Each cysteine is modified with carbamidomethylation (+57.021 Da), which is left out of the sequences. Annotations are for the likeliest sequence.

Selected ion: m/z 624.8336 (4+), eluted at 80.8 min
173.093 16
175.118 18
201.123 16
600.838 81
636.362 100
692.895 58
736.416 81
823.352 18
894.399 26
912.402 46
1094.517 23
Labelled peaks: y1+ +R 175.118, y10++ 600.838, y11++ +A 636.362, y12++ +L 692.895, y13++ +S 736.416, b9+ 912.402, b8-H2O+ 823.352, b9-H2O+ 894.399, b11-H2O+ 1094.517, internal TA 173.093, internal SL 201.123
Match: DGSLHETTALSLATQVLEALRDR, probability 90%
Modifications: none
Chemical formula: C105H178N32O38
Calculated mass: 2495.2980 Da
Mass error: +2.9 ppm
Explained intensity: 100%
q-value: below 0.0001

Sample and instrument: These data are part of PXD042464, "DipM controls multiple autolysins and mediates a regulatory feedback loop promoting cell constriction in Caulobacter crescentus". Sample species: Caulobacter vibrioides. Sample conditions: strain: NA1000 derivative; material: cells; extract: anti-FLAG co-immunoprecipitation after formaldehyde crosslinking. The proteins were cleaved with trypsin. Fragmentation by HCD; spectra measured on Q Exactive Plus.